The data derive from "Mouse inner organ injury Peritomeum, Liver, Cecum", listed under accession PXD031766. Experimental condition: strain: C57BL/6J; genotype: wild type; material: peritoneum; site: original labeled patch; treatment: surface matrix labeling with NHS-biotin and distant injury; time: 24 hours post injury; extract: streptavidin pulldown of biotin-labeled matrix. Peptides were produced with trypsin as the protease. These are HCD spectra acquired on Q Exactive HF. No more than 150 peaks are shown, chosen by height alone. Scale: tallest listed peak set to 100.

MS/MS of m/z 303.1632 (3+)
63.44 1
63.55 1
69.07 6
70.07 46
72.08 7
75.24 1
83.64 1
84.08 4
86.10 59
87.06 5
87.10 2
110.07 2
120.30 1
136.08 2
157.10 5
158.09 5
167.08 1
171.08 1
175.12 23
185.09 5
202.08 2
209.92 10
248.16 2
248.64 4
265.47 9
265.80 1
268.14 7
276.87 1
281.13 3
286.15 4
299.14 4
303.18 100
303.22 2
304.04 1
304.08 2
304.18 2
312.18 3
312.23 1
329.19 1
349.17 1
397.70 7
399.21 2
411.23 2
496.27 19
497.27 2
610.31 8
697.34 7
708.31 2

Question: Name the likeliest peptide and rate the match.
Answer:
1. IPSNPSHR, very strong, 99%

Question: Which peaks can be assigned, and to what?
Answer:
- P immonium, 70.07
- L/I immonium, 86.10
- N immonium, 87.06
- L/I immonium 13C, 87.10
- H immonium, 110.07
- PS-CO internal, 157.10
- y_1-NH3, 158.09
- PS-H2O internal, 167.08
- y_1, 175.12
- PS internal, 185.09
- SN internal, 202.08
- y_4²⁺, 248.64
- y_7³⁺, 265.47
- y_7³⁺ 13C, 265.80
- PSN-H2O internal, 281.13
- PSN internal, 299.14
- y_2, 312.18
- y_6²⁺, 349.17
- y_7²⁺, 397.70
- y_3, 399.21
- y_4, 496.27
- y_4 13C, 497.27
- y_5, 610.31
- y_6, 697.34